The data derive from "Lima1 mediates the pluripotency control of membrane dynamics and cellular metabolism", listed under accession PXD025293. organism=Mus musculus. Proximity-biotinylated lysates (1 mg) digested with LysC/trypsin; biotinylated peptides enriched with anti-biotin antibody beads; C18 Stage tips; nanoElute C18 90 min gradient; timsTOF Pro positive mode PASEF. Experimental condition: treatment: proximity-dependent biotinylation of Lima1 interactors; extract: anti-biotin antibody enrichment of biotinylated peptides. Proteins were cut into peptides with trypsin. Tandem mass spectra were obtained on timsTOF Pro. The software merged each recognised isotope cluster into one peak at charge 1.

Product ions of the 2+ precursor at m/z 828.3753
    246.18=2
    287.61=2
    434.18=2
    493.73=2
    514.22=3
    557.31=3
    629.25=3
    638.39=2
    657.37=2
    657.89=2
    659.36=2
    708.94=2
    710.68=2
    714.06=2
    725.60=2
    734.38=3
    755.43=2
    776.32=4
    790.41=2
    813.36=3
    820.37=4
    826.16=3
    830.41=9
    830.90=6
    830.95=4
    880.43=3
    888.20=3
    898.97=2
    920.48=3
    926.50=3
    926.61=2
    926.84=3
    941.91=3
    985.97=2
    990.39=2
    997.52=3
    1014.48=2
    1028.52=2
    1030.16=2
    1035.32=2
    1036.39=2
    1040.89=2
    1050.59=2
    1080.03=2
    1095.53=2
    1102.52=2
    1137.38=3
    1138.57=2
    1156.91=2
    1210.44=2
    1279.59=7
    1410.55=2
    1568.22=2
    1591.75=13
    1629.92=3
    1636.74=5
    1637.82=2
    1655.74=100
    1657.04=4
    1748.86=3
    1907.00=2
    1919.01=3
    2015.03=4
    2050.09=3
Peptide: STSTHDFPAM[+15.9949]FGDVK [35%]
Precursor neutral mass: 1654.736 Da
Marked peaks:
* 246.18 = y2
* 514.22 = b5
* 629.25 = b6
* 776.32 = b7
* 880.43 = y8
* 1279.59 = y11
* 1410.55 = b13
* 1655.74 = parent